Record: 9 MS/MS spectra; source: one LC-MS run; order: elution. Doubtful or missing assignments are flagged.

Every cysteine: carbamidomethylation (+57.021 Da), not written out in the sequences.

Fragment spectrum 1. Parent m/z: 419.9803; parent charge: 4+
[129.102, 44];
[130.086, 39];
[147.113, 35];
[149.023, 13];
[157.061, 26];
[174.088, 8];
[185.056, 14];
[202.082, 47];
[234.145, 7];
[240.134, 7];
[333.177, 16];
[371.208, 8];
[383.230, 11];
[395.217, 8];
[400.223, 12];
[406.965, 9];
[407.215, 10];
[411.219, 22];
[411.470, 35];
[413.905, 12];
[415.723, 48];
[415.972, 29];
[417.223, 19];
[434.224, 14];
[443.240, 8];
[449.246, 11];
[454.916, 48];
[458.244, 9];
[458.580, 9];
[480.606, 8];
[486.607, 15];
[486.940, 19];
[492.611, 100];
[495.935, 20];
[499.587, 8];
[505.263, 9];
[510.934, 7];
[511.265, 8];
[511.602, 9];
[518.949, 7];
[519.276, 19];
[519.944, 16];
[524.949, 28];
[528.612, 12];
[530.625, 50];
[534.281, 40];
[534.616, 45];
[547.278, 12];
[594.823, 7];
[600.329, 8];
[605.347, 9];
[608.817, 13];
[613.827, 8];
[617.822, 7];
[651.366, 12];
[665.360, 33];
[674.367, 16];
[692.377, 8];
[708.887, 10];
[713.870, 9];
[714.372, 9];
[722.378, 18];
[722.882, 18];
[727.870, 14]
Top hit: SNLIRHQRTHTGEK
Confidence in the match: strong, 85%
Other contenders: SNLRLHQRTHTGEK (very weak, 10%)
More than one peptide fits the precursor and some of the fragments.
Fragment annotation under the best match: 147.11: y1, 333.18: y3, 434.22: y4, 547.28: y9^2, 417.22: y10^3, 454.92: y11^3, 492.61: y12^3, 530.63: y13^3, 202.08: b2, 510.93: b13^3, 129.10: y1-H2O, 130.09: y1-NH3, 185.06: b2-NH3, 613.83: b10-NH3^2, 692.38: b12-H2O^2, 174.09: a2, 415.72: prec-NH3^4, 395.22: internal RTH, 415.97: prec-NH3^4 isotope, 511.27: b13^3 isotope, 511.60: b13^3 2nd isotope

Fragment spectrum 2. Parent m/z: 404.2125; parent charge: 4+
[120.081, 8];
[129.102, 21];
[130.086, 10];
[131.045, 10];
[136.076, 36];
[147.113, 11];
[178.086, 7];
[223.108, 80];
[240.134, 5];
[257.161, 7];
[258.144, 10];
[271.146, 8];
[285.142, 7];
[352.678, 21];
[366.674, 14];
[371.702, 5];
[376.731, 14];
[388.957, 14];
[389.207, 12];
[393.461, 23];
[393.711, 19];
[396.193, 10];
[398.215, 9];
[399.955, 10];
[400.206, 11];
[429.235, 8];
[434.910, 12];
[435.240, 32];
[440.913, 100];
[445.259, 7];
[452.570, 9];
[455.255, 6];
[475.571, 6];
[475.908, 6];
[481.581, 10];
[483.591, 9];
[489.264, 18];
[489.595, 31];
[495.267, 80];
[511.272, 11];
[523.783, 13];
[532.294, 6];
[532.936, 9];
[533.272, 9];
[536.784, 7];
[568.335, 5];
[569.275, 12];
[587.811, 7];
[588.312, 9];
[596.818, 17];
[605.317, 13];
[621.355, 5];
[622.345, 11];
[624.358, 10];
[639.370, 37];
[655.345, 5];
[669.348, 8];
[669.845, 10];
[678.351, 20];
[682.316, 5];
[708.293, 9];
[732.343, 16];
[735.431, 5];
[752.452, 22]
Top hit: [Carbamyl]-SYTRSSHLARHQK
Confidence in the match: very strong, 99%
Fragment annotation: 147.11: y1, 568.34: y4, 639.37: y5, 752.45: y6, 376.73: y6^2, 445.26: y7^2, 532.29: y9^2, 440.91: y11^3, 495.27: y12^3, 371.70: y12^4, 131.05: b1, 129.10: y1-H2O, 130.09: y1-NH3, 257.16: y2-H2O, 258.14: y2-NH3, 622.35: y5-NH3, 735.43: y6-NH3, 523.78: y9-NH3^2, 708.29: b6-NH3, 399.96: prec-NH3^4, 136.08: immonium Y, 400.21: prec-NH3^4 isotope

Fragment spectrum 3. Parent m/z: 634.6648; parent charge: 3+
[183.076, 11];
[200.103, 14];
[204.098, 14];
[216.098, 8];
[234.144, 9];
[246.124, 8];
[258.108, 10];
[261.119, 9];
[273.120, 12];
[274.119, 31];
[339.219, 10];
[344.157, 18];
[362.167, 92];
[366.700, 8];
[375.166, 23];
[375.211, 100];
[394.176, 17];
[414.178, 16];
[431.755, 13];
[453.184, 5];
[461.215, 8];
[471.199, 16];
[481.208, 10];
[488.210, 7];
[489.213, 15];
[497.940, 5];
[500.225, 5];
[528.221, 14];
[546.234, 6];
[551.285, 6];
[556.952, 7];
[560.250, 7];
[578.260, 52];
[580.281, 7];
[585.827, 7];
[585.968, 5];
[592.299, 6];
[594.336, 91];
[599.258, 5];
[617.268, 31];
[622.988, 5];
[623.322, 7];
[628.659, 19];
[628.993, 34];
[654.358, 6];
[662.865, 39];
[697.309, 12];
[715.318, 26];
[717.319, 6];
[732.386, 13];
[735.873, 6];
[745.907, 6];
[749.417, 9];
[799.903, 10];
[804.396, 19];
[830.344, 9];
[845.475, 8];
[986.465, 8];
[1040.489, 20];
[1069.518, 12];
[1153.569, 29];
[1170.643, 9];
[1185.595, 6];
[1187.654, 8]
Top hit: HRRIADIPIDHPSCSK
Confidence in the match: very strong, 99%
Fragment annotation: 234.14: y2, 394.18: y3, 481.21: y4, 578.26: y5, 715.32: y6, 830.34: y7, 1040.49: y9, 1153.57: y10, 749.42: b6, 375.21: b6^2, 431.76: b7^2, 1187.65: b10, 594.34: b10^2, 662.87: b11^2, 560.25: y5-H2O, 697.31: y6-H2O, 732.39: b6-NH3, 366.70: b6-NH3^2, 845.48: b7-NH3, 1170.64: b10-NH3, 585.83: b10-NH3^2, 654.36: b11-NH3^2, 745.91: b13-H2O^2, 628.66: prec-H2O^3, 628.99: prec-NH3^3

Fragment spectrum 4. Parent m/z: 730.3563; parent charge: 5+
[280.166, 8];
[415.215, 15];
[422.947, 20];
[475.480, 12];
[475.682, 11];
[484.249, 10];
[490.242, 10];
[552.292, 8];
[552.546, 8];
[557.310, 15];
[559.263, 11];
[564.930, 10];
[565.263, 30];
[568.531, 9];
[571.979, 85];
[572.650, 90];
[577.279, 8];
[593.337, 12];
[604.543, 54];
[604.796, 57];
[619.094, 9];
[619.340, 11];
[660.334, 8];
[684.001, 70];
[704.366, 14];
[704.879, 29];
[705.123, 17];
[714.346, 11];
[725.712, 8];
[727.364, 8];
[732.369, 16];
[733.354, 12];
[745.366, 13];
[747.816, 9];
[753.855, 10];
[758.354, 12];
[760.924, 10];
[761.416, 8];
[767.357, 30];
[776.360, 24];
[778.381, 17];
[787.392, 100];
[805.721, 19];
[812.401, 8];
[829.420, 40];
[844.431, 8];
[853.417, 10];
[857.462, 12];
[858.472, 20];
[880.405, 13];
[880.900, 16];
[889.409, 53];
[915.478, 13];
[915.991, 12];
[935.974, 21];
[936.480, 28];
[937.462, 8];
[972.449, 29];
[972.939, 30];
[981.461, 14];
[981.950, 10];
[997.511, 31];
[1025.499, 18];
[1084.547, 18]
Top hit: EGPVGPHRMQNGFGSPEPSLPGTPHSPAPPSGGTWK
Confidence in the match: weak, 60%
Other contenders: none of these (weak, 40%)
Fragment annotation: 732.37: y7, 829.42: y8, 415.22: y8^2, 997.51: y10, 1084.55: y11, 787.39: y16^2, 935.97: y19^2, 776.36: b15^2, 889.41: b17^2, 778.38: y16-H2O^2, 767.36: b15-H2O^2, 880.41: b17-H2O^2, 880.90: b17-NH3^2, 972.45: b19-H2O^2, 972.94: b19-NH3^2, 490.24: internal PGTPH, 936.48: y19^2 isotope

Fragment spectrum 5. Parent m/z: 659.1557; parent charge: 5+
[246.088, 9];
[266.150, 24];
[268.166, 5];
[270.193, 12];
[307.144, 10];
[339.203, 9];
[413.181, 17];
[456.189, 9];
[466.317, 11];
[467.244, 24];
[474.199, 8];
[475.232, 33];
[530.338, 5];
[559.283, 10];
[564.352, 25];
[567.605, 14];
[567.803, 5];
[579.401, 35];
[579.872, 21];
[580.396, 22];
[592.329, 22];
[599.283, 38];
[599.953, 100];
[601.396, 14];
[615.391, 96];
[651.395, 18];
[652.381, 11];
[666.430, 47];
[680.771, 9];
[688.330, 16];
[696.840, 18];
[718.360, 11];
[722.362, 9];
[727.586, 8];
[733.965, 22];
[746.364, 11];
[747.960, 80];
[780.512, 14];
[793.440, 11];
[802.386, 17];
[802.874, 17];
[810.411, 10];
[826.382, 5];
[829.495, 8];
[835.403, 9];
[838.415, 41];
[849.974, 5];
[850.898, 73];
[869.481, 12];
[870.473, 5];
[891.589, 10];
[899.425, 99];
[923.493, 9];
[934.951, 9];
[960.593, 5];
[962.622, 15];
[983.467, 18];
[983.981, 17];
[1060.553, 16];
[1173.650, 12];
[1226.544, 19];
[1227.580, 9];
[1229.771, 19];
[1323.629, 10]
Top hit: RIPVLSPKPAVAPPAPPSSSQLCRYFPACK
Confidence in the match: very strong, 99%
Fragment annotation: 307.14: y2, 475.23: y4, 802.39: y13^2, 850.90: y14^2, 567.61: y14^3, 899.43: y15^2, 599.95: y15^3, 934.95: y16^2, 983.47: y17^2, 688.33: y18^3, 270.19: b2, 466.32: b4, 579.40: b5, 666.43: b6, 891.59: b8, 530.34: b10^2, 579.87: b11^2, 1229.77: b12, 615.39: b12^2, 747.96: b15^2, 599.28: y9-NH3^2, 266.15: internal APP, 268.17: internal PAV, 339.20: internal PAVA, 467.24: internal RYF, 564.35: internal PKPAVA

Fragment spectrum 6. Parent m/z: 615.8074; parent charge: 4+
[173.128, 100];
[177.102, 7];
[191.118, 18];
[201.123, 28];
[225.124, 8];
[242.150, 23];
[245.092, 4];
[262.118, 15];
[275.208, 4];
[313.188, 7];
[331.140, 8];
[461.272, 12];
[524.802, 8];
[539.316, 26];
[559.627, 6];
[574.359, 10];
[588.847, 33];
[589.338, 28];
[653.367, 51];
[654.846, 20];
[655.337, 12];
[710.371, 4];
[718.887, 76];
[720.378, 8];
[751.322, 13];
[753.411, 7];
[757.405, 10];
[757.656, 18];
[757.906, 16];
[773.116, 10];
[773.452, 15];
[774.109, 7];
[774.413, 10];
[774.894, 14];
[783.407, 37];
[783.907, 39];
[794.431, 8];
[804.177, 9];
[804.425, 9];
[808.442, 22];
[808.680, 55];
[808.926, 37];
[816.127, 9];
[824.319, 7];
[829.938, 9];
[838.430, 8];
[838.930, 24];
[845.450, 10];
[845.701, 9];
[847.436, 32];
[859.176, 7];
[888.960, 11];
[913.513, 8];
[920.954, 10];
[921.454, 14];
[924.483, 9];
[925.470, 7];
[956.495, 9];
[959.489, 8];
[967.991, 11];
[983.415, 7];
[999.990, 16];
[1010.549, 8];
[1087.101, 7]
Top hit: SIFNSAM[Oxidation]QEMEVYVENIRRK
Confidence in the match: strong, 90%
Fragment annotation: 539.32: y8^2, 588.85: y9^2, 653.37: y10^2, 718.89: y11^2, 783.41: y12^2, 847.44: y13^2, 920.95: y14^2, 999.99: y16^2, 201.12: b2, 710.37: y11-NH3^2, 774.89: y12-NH3^2, 838.43: y13-H2O^2, 838.93: y13-NH3^2, 888.96: y14-CH4SO^2, 967.99: y16-CH4SO^2, 173.13: a2, 262.12: internal FN, 783.91: y12^2 isotope, 921.45: y14^2 isotope

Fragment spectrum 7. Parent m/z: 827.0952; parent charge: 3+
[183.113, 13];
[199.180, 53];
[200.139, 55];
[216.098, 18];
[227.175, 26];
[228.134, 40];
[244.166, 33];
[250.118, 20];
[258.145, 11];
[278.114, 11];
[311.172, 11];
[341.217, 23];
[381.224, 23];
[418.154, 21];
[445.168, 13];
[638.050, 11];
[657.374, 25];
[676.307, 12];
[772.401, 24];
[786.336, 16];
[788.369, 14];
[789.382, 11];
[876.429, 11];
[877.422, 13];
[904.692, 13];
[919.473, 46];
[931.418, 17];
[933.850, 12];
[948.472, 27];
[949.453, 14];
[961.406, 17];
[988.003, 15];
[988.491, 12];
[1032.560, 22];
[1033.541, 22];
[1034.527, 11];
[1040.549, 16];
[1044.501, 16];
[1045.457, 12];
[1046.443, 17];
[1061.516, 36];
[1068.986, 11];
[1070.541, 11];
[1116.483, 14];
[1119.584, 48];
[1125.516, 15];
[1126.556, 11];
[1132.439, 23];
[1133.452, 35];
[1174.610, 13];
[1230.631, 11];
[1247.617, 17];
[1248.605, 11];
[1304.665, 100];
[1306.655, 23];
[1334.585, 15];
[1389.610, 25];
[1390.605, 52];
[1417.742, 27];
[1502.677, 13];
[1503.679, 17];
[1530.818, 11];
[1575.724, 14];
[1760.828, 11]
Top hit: ILNYSQNDLIGQSLFDYLHPK via the M+1 peak
Confidence in the match: strong, 90%
Fragment annotation: 244.17: y2, 381.22: y3, 657.37: y5, 772.40: y6, 919.47: y7, 1032.56: y8, 1119.58: y9, 1304.67: y11, 1417.74: y12, 1530.82: y13, 988.00: y17^2, 1126.56: y19^2, 227.18: b2, 341.22: b3, 1061.52: b9, 1174.61: b10, 1230.63: y10-NH3, 931.42: b8-NH3, 1044.50: b9-NH3, 199.18: a2, 200.14: internal LN-CO, 216.10: internal SQ, 228.13: internal LN, 250.12: internal NY-CO, 278.11: internal NY, 445.17: internal SQND

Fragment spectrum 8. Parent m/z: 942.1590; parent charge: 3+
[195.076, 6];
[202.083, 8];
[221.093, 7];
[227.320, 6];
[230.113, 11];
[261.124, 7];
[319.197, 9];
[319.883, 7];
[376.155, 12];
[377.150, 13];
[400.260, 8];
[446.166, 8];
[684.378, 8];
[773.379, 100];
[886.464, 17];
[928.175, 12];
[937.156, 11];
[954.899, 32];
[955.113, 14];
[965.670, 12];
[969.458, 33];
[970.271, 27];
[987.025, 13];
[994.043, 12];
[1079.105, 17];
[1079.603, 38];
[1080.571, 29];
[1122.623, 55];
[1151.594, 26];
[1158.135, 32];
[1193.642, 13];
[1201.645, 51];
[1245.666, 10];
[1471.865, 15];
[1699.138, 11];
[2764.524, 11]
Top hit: YGNSSASGIEILAIERYLIPNAGDATK via the M+1 peak
Confidence in the match: strong, 90%
Fragment annotation: 319.20: y3, 773.38: y8, 886.46: y9, 994.04: y18^2, 1079.11: y20^2, 1122.62: y21^2, 1158.14: y22^2, 1201.65: y23^2, 221.09: b2, 202.08: internal NS, 1079.60: y20^2 isotope

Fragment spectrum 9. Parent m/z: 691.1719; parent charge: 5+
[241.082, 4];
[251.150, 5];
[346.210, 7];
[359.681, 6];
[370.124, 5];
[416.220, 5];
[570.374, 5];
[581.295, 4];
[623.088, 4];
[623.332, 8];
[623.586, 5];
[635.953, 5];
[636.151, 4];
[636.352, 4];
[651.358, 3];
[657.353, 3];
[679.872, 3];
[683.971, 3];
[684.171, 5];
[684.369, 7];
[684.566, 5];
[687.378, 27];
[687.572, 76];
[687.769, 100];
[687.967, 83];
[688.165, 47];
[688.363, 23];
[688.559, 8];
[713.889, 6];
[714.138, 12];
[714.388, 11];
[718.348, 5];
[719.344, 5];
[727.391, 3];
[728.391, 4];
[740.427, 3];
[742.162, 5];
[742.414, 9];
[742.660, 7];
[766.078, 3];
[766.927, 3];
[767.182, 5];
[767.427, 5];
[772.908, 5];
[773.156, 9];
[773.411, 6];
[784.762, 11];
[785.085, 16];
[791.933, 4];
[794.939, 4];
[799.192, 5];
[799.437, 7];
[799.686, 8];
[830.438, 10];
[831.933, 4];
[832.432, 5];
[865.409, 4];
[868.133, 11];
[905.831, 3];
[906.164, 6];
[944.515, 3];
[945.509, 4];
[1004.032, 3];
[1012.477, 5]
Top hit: QEEVLHILHGLGWTLRDYVRGYILQDAAGK via the M+1 peak
Confidence in the match: weak, 60%
Other contenders: none of these (weak, 40%)
Fragment annotation: 346.21: y4, 727.39: y13^2, 784.76: y21^3, 830.44: y22^3, 868.13: y23^3, 905.83: y24^3, 684.37: y7-H2O, 241.08: b2-NH3, 370.12: b3-NH3, 581.30: b5-H2O, 718.35: b6-H2O, 719.34: b6-NH3, 359.68: b6-H2O^2, 832.43: b7-NH3, 416.22: b7-H2O^2, 944.52: b8-H2O, 945.51: b8-NH3, 687.38: prec-H2O^5, 687.57: prec-NH3^5, 687.77: prec-NH3^5 isotope, 687.97: prec-NH3^5 2nd isotope, 688.17: prec-NH3^5 3rd isotope, 906.16: y24^3 isotope

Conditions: The biological source of the sample is Homo sapiens. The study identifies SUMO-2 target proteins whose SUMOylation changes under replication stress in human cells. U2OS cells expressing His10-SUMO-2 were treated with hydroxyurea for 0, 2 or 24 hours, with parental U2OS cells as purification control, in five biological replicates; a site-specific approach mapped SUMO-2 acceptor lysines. Sample conditions: strain: U2OS; treatment: hydroxyurea; time: 2 h; extract: His10-SUMO-2 conjugate purification (denaturing). Protease for the digest: trypsin. Acquired with HCD fragmentation.